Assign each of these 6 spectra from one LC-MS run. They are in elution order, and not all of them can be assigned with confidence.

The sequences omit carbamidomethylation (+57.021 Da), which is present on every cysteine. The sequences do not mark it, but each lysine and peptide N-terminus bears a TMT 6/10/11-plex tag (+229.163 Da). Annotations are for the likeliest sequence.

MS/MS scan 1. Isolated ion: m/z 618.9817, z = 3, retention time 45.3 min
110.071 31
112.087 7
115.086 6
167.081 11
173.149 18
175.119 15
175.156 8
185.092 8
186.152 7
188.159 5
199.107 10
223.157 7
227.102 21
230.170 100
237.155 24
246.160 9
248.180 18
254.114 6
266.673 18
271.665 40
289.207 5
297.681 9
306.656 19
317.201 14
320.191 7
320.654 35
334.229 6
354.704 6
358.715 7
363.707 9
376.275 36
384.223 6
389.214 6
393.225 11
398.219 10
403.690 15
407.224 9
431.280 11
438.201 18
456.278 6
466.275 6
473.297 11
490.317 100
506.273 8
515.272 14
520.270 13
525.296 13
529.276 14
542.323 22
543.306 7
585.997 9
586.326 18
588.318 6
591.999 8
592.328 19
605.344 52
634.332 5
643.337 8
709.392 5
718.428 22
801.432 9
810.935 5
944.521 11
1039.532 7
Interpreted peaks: {"b1 +S": 317.201, "b2 +R": 473.297, "b2²⁺": 237.155, "b3²⁺ +S(ph)": 320.654, "y5-H2O²⁺": 363.707, "y8-H2O²⁺": 506.273, "b2-NH3": 456.278, "b3-H3PO4": 542.323, "b3-H3PO4²⁺": 271.665, "a1": 289.207, "H immonium": 110.071, "R-NH3 immonium": 112.087, "cleaved tag": 230.170}
Putative peptide: SRS(ph)WTSPKSSGH
Est. probability: 70%
Other contenders: SRSWTSPKS(ph)SGH (confidence 10%)
The site of the modification is ambiguous.

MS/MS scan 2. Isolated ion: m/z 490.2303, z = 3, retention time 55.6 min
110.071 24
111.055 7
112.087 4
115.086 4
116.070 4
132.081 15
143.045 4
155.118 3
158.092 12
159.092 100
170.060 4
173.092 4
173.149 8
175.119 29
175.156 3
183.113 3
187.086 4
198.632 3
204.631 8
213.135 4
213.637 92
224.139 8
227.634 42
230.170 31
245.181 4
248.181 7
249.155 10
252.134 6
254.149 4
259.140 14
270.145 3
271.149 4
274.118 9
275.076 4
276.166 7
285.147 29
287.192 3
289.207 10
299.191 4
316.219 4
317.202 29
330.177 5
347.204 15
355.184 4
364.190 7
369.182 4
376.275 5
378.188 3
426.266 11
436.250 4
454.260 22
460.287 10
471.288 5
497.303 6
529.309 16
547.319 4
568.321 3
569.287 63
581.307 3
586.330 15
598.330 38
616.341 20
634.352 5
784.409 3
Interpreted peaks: {"y1 +R": 175.119, "y2 +T": 276.166, "y3 +A": 347.204, "y4 +L": 460.287, "y5 +S": 547.319, "b1 +S": 317.202, "b2 +H": 454.260, "b2²⁺": 227.634, "b3 +D": 569.287, "b3²⁺": 285.147, "b4²⁺ +W": 378.188, "y1-NH3": 158.092, "y2-NH3": 259.140, "y3-NH3": 330.177, "y5-H2O": 529.309, "y6-H3PO4": 616.341, "b2-H2O": 436.250, "b4-H2O²⁺": 369.182, "a1": 289.207, "a2": 426.266, "internal AT": 173.092, "H immonium": 110.071, "R-NH3 immonium": 112.087, "W immonium": 159.092, "cleaved tag": 230.170}
Putative peptide: SHDWS(ph)SLATR
Est. probability: 55%
Other contenders: SHDWSS(ph)LATR (confidence 40%)
The site of the modification is ambiguous.

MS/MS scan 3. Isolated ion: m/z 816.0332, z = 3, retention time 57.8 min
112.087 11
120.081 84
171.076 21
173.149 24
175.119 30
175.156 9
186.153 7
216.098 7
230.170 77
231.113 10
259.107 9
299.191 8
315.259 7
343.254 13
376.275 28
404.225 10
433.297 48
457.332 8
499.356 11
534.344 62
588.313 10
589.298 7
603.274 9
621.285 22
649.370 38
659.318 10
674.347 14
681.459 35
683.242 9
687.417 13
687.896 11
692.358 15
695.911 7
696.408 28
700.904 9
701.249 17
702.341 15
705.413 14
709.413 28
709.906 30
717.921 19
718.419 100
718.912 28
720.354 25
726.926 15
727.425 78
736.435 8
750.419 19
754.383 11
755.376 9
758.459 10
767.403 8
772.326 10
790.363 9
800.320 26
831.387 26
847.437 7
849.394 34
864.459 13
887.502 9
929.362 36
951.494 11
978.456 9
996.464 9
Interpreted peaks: {"y1 +K": 376.275, "y2 +G": 433.297, "y3 +T": 534.344, "y4 +D": 649.370, "y5 +T": 750.419, "y6 +N": 864.459, "y7 +S": 951.494, "b4": 701.249, "b5 +V": 800.320, "b6 +E": 929.362, "y6-NH3": 847.437, "b4-H3PO4": 603.274, "b4-H2O": 683.242, "b5-H3PO4": 702.341, "b6-H3PO4": 831.387, "b7-H3PO4": 978.456, "a5": 772.326, "F immonium": 120.081, "cleaved tag": 230.170}
Putative peptide: S(ph)CSGVEFSTSGSSNTDTGK
Est. probability: 70%
Other contenders: SCS(ph)GVEFSTSGSSNTDTGK (confidence 15%)
The site of the modification is ambiguous.

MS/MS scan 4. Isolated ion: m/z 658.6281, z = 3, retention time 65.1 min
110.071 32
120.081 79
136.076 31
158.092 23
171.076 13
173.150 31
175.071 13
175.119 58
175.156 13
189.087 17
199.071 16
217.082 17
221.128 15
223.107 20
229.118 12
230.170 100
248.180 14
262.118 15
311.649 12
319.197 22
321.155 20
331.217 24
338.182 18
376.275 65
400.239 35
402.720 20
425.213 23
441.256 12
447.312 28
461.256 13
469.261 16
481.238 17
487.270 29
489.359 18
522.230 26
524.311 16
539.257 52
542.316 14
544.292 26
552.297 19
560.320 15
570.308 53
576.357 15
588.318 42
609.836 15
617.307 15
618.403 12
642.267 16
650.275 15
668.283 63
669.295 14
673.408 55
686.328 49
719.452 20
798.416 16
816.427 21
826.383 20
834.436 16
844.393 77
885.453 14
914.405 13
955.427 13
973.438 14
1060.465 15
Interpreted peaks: {"y1 +R": 175.119, "y2 +Y": 338.182, "y3 +S": 425.213, "y4 +N": 539.257, "y5 +F": 686.328, "y7 +GT": 844.393, "y8 +E": 973.438, "y9 +S": 1060.465, "b1 +T": 331.217, "b6": 914.405, "y1-NH3": 158.092, "y2-NH3": 321.155, "y4-NH3": 522.230, "y5-NH3": 669.295, "y7-H2O": 826.383, "y8-H2O": 955.427, "b2-H3PO4": 400.239, "b3-H3PO4": 487.270, "b4-H3PO4": 588.318, "b4-H2O": 668.283, "b6-H3PO4": 816.427, "internal ST-H2O": 171.076, "internal ST": 189.087, "internal SE-H2O": 199.071, "internal SE": 217.082, "internal LD": 229.118, "internal FN": 262.118, "F immonium": 120.081, "Y immonium": 136.076, "cleaved tag": 230.170}
Putative peptide: TS(ph)STLDSEGTFNSYR
Est. probability: 80%
Other contenders: TSS(ph)TLDSEGTFNSYR (confidence 15%)
The site of the modification is ambiguous.

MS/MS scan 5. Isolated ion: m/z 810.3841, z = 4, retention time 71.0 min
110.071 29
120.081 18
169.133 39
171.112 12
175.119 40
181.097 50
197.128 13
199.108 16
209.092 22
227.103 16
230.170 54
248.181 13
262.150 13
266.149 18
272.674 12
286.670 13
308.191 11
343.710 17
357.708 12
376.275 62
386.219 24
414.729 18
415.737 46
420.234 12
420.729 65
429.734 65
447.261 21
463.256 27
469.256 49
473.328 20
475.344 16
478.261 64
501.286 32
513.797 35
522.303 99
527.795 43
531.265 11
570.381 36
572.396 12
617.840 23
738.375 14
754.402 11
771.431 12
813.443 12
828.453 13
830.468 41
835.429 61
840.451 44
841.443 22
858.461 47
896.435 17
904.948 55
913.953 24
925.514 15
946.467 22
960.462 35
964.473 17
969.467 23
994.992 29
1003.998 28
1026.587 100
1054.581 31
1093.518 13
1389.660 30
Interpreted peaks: {"y1 +R": 175.119, "y2 +S": 262.150, "y4 +FL": 522.303, "y6 +TD": 738.375, "y7 +P": 835.429, "y8 +E": 964.473, "y9 +E": 1093.518, "y12 +PAQ": 1389.660, "b3²⁺ +RGE": 286.670, "b5²⁺ +AA": 357.708, "b6 +G": 771.431, "b6²⁺": 386.219, "b7 +S": 858.461, "b7²⁺": 429.734, "b8²⁺ +P": 478.261, "b9 +V": 1054.581, "b9²⁺": 527.795, "y8-H2O": 946.467, "y16-H3PO4²⁺": 904.948, "b6-NH3": 754.402, "b7-H2O": 840.451, "b7-NH3": 841.443, "b7-H2O²⁺": 420.729, "b8-H2O²⁺": 469.256, "b11-H3PO4²⁺": 617.840, "a7": 830.468, "a9": 1026.587, "internal PV-CO": 169.133, "internal PT-CO": 171.112, "internal PT-H2O": 181.097, "internal PV": 197.128, "internal PT": 199.108, "internal EP-H2O": 209.092, "internal EP": 227.103, "F immonium": 120.081, "cleaved tag": 230.170}
Putative peptide: RGEAAGSPVPT(ph)PPRS(ph)PAQEEPTDFLSR
Est. probability: 99%
Other contenders: none
Modified residues: phosphorylation on T11 and phosphorylation on S15
Calculated monoisotopic mass: 3237.5060 Da
Share of listed intensity explained: 66%
Stretches of unproven order: R1-E3, P10-S15, P16-Q18, T22-D23, F24-L25

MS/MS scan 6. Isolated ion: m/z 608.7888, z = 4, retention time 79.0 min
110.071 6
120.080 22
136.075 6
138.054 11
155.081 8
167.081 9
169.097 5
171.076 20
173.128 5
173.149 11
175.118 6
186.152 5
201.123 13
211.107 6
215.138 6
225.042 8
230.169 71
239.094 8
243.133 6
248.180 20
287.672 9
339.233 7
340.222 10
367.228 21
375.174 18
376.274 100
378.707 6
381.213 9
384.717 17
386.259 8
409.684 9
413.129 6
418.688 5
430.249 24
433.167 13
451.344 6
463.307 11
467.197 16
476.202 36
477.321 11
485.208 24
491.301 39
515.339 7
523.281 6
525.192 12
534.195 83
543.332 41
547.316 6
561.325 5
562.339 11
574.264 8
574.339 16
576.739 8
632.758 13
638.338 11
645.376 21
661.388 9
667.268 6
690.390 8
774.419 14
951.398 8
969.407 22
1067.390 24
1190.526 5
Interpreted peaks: {"y1 +K": 376.274, "y2 +D": 491.301, "y3 +M(ox)": 638.338, "b1 +H": 367.228, "b5²⁺": 433.167, "b7 +SD": 1067.390, "b7²⁺": 534.195, "y3-CH4SO": 574.339, "y4-CH4SO": 645.376, "y5-CH4SO": 774.419, "b3-H3PO4": 523.281, "b7-H3PO4": 969.407, "b7-H3PO4²⁺": 485.208, "b7-H2O²⁺": 525.192, "a1": 339.233, "H immonium": 110.071, "cleaved tag": 230.169}
Putative peptide: HSS(ph)EDSDITSLIEAM(ox)DK
Est. probability: 50%
Other contenders: HS(ph)SEDSDITSLIEAM(ox)DK (confidence 35%)
The site of the modification is ambiguous.

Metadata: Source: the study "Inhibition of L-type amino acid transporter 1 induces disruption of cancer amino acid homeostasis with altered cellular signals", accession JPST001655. The material is from Homo sapiens. Sample conditions: material: biliary tract cancer cells; strain: KKU-100; time: 15 min; extract: Fe(III)-IMAC phosphopeptide enrichment. Cleavage enzyme: trypsin. The instrument used was Q Exactive.